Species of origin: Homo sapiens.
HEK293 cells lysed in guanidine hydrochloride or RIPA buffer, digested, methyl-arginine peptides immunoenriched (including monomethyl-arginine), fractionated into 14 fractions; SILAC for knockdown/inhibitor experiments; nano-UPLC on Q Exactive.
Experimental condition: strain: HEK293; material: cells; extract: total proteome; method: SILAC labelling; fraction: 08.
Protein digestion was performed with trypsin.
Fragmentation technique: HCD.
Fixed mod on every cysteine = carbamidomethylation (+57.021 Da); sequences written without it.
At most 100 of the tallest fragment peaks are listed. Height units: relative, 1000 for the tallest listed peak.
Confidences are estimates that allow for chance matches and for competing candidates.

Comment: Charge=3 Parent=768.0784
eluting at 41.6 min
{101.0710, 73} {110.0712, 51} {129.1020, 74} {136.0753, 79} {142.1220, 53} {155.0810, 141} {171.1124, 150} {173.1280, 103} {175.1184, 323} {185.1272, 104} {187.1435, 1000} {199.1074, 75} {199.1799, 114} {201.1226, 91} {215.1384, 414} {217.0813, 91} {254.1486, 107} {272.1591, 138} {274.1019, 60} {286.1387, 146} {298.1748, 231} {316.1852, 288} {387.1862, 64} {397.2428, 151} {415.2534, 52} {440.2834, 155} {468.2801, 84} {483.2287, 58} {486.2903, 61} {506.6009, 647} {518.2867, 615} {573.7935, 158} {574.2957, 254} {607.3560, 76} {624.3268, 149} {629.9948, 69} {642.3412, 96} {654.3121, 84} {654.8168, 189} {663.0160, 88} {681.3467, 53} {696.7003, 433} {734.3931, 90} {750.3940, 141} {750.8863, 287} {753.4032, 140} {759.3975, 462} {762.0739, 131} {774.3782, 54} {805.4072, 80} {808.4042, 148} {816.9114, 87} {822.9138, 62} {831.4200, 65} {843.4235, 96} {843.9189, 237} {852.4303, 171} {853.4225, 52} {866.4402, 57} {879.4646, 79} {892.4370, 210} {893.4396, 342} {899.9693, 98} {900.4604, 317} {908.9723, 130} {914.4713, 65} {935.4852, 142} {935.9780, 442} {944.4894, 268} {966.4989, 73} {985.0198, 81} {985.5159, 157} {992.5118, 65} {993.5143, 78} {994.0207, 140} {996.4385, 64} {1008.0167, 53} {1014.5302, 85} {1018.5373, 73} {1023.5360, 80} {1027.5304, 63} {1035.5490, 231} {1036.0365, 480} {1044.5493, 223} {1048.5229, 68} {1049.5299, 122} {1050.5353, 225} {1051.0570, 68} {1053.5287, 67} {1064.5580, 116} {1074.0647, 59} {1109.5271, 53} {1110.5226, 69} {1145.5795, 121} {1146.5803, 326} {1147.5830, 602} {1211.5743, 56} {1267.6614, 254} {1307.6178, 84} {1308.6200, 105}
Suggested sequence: TITVALADGGRPDNTGRGYVLR [0.99]
Modifications: none
Chemical formula: C98H164N32O32
Mass error: -2.4 ppm
Bonds covered: 13 of 21
Taxon: Homo sapiens
Order not shown by the fragments: G9-R11, P12-D13, N14-R17, G18-V20
Fragment ions: imm(Y) = 136.0753, internal-VA = 171.1124, internal-TV-28 = 173.1280, y1 = 175.1184, internal-AL = 185.1272, a2 = 187.1435, internal-TV = 201.1226, b2 = 215.1384, internal-TVA-18 = 254.1486, internal-TVA = 272.1591, b3-18 = 298.1748, b3 = 316.1852, b4-18 = 397.2428, b4 = 415.2534, b5-18 = 468.2801, internal-RPDN = 483.2287, b5 = 486.2903, y9^2 = 518.2867, y5 = 607.3560, y11^2 = 624.3268, y19^3 = 663.0160, y20^3 = 696.7003, y21^3 = 734.3931, y14-18^2 = 750.3940, y14-17^2 = 750.8863, y14^2 = 759.3975, parent-18^3 = 762.0739, y15-17^2 = 808.4042, y15^2 = 816.9114, y16-18^2 = 843.4235, y16-17^2 = 843.9189, y16^2 = 852.4303, y17-18^2 = 899.9693, y17-17^2 = 900.4604, y17^2 = 908.9723, y18-18^2 = 935.4852, y18-17^2 = 935.9780, y18^2 = 944.4894, y19-18^2 = 985.0198, y19-17^2 = 985.5159, y19^2 = 994.0207, b20^2 = 1008.0167, y9-17 = 1018.5373, y20-17^2 = 1036.0365, y20^2 = 1044.5493, b21^2 = 1064.5580, b13 = 1267.6614